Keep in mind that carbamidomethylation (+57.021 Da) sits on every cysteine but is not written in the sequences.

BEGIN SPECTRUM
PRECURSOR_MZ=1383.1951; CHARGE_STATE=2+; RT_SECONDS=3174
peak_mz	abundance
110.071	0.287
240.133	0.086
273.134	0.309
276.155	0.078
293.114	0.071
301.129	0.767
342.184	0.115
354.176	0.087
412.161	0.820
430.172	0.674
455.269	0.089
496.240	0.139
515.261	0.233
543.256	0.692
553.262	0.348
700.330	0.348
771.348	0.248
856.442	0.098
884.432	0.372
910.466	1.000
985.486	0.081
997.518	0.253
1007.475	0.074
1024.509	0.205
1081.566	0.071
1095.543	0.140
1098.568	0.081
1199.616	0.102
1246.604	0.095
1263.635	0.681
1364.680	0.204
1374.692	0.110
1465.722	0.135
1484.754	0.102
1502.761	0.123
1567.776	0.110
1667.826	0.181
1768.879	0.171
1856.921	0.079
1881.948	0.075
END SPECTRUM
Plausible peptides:
* HYELPMLLTTTTTPAANPLFGGYEK, probability 99%
Modifications: none; Calculated mass: 2764.3782 Da; Precursor mass error: -0.9 ppm; Explained intensity: 97%; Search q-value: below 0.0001; Neutral mass: 2764.376 Da
Fragment ions: 276.16 y2, 496.24 y4, 553.26 y5, 700.33 y6, 910.47 y8, 1024.51 y9, 1095.54 y10, 1263.64 y12, 1364.68 y13, 1465.72 y14, 1667.83 y16, 1768.88 y17, 1881.95 y18, 301.13 b2, 430.17 b3, 543.26 b4, 771.35 b6, 884.43 b7, 997.52 b8, 1098.57 b9, 1199.62 b10, 1502.76 b13, 1007.48 y9-NH3, 1246.60 y12-NH3, 412.16 b3-H2O, 1484.75 b13-H2O, 273.13 a2, 515.26 a4, 856.44 a7, 1374.69 precursor-NH3(2+), 240.13 PAA internal, 293.11 YE internal, 342.18 LPM internal, 354.18 PAAN internal, 455.27 LPML internal, 110.07 imm H

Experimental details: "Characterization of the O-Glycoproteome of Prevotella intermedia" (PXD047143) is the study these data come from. The sample material stems from Prevotella intermedia ATCC 25611 = DSM 20706. Recorded for this sample: strain: ATCC 25611. Proteolysis was carried out with trypsin. MS/MS acquired on Orbitrap Fusion Lumos.